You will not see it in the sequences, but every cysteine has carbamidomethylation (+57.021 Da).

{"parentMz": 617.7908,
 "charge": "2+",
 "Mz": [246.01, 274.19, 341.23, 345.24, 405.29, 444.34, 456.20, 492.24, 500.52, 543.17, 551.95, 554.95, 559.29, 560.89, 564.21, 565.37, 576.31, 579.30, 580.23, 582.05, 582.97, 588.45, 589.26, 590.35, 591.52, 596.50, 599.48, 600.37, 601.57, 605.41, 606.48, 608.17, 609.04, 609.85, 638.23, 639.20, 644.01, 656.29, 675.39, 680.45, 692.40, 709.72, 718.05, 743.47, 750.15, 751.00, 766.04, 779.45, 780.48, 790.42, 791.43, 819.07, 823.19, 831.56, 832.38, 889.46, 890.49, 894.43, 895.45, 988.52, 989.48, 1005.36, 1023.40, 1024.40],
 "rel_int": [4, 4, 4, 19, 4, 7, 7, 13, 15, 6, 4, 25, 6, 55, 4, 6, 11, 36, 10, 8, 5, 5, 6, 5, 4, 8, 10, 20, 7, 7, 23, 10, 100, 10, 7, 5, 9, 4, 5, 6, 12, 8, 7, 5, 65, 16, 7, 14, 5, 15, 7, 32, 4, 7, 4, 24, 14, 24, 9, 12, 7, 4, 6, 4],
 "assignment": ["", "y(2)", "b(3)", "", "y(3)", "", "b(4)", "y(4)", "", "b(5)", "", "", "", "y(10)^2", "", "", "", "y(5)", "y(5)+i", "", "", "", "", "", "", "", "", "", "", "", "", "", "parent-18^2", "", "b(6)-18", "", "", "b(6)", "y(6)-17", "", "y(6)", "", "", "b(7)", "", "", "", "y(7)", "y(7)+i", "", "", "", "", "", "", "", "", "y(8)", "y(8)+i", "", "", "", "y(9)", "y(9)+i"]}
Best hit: NPEDSISSMVR - 0.99
Modified residues: none
Monoisotopic mass: 1233.5660 Da
Precursor error: +0.9 ppm
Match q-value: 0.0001
Precursor neutral mass: 1233.567 Da

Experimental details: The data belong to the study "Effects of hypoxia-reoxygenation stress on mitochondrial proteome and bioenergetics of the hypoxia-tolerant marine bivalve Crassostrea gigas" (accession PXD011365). The sample under study is from Magallana gigas. Experimental condition: material: gill mitochondria; extract: phosphoprotein-enriched mitochondrial proteins. Proteins were subjected to digestion with trypsin. Fragment tolerance: 0.5 m/z.